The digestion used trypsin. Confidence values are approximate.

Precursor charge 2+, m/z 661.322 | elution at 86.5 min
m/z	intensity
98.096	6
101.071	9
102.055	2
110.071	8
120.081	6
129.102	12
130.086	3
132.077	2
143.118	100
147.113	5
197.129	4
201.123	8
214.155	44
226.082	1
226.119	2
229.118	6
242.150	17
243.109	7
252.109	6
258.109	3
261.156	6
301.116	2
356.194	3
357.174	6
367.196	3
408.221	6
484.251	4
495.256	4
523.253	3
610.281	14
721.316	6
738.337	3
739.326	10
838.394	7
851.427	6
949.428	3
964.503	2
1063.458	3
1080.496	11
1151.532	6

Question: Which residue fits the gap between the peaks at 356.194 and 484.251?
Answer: The observed gap, 128.057, agrees with the residue mass of glutamine (Q), 128.059.

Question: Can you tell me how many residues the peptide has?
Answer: Residues: 11.

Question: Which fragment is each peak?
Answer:
| m/z | ion |
|---|---|
| 147.11 | y1 +K |
| 261.16 | y2 +N |
| 408.22 | y3 +F |
| 523.25 | y4 +D |
| 610.28 | y5 +S |
| 739.33 | y6 +E |
| 838.39 | y7 +V |
| 1080.50 | y9 +NQ |
| 1151.53 | y10 +A |
| 242.15 | b2 +[+57.0215]-LA |
| 356.19 | b3 +N |
| 484.25 | b4 +Q |
| 129.10 | y1-H2O |
| 130.09 | y1-NH3 |
| 721.32 | y6-H2O |
| 949.43 | y8-NH3 |
| 143.12 | a1 |
| 214.16 | a2 |
| 201.12 | internal VE-CO |
| 229.12 | internal VE |
| 243.11 | internal NQ |
| 357.17 | internal QVE |
| 101.07 | imm Q |
| 102.06 | imm E |
| 120.08 | imm F |

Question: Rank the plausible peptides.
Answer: [+57.0215]-LANQVESDFNK
Reliability: highly likely, 85%

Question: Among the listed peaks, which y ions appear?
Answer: y1, y2, y3, y4, y5, y6, y7, y9 and y10.

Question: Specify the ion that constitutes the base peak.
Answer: m/z 143.118 is assigned as a1, that is, the first residue (L), charge 1+, minus CO.